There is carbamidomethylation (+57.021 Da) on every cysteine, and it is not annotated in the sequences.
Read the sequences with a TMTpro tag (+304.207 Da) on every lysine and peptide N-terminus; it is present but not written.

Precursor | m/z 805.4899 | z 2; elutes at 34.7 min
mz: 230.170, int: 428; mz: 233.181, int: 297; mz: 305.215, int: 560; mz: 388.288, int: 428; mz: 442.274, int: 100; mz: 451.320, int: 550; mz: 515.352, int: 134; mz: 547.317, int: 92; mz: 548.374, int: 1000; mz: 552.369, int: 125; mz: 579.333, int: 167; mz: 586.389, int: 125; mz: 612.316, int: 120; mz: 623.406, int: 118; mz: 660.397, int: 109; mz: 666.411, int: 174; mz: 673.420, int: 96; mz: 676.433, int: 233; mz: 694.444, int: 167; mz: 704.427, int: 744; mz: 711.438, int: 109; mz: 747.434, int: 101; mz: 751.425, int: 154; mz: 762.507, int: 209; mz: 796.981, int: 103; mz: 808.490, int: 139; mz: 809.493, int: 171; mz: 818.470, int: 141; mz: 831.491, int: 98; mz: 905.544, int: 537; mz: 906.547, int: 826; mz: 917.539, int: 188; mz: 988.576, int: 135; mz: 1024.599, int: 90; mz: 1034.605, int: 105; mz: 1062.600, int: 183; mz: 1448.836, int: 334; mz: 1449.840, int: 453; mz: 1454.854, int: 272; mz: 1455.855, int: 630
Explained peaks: 451.32 (y1+ +K), 666.41 (y3+ +SQ), 1024.60 (y7+), 515.35 (b2+ +PL), 586.39 (b3+ +A), 673.42 (b4+ +S), 831.49 (b6+ +AS), 796.98 (parent-NH3++), 305.22 (tag ion)
Match: PLASASISQK (confidence 0.80)
Observed mass: 1608.965 Da

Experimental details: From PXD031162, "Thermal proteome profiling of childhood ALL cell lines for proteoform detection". Material from Homo sapiens was analysed. Sample conditions: material: cells; health: childhood B cell precursor acute lymphoblastic leukemia; extract: soluble protein after heat treatment; fraction: 56. Proteolysis: trypsin. How were the spectra acquired? On Q Exactive HF, using HCD.